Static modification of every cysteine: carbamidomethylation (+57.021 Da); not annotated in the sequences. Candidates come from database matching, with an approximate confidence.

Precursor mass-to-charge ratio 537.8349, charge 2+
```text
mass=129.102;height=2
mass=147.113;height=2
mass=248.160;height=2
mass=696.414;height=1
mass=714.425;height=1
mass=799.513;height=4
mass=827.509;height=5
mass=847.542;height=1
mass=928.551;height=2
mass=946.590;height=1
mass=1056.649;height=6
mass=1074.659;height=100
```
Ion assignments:
147.113 → y1 +K
248.160 → y2 +T
714.425 → b7
827.509 → b8 +I
928.551 → b9 +T
129.102 → y1-H2O
696.414 → b7-H2O
799.513 → a8
1074.659 → precursor
ID: RTKAVGTITK - 90%
PTMs: none
Chemical formula: C46H87N15O14
Monoisotopic mass: 1073.6557 Da
Mass error: -0.4 ppm
Backbone bonds with an ion: 3 of 9
Source protein: GTP-binding protein 1 (GTPBP1, O00178)
Location: 563-572
Taxon: Homo sapiens
Observed mass: 1073.655 Da

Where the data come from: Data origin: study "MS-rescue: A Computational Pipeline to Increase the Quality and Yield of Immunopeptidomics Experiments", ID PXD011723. This sample is of Homo sapiens origin. Sample conditions: strain: Jurkat; material: cells; health: T-cell acute lymphoblastic leukemia; treatment: lysis with sodium deoxycholate; dose: 0.25% (w/v); extract: HLA class I immunoprecipitation (W6/32); fraction: pooled even fractions. Take into account that no protease digestion was applied to these peptides. Recorded on Orbitrap Fusion Lumos.